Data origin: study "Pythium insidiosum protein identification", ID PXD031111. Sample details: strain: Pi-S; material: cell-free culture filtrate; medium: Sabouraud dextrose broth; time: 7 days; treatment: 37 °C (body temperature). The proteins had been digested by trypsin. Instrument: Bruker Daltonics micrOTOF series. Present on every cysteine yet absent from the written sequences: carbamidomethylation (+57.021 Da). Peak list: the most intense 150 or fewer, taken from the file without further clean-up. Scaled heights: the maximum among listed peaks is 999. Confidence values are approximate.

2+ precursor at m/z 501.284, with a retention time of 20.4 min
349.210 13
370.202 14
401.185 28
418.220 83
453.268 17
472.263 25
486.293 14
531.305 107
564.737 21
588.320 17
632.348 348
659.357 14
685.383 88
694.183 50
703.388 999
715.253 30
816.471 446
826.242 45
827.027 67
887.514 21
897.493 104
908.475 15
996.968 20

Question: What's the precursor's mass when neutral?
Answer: 1000.553 Da, the result of (m/z minus 1.00728) times 2.

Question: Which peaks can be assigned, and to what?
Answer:
* 418.220 = y3
* 531.305 = y4
* 632.348 = y5
* 703.388 = y6
* 816.471 = y7
* 887.514 = y8
* 370.202 = b4
* 401.185 = y3-17
* 685.383 = y6-18

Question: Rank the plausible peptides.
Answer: NAIATIWGR (firm, 99%)

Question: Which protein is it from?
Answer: Uncharacterized protein (P43SY_009234, A0AAD5M3D1, Pythium insidiosum), residues 337 to 345.

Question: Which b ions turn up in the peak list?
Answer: b4.

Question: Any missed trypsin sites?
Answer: The peptide contains none.

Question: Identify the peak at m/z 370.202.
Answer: The m/z 370.202 peak is b4, meaning the first 4 residues (NAIA), charge 1+.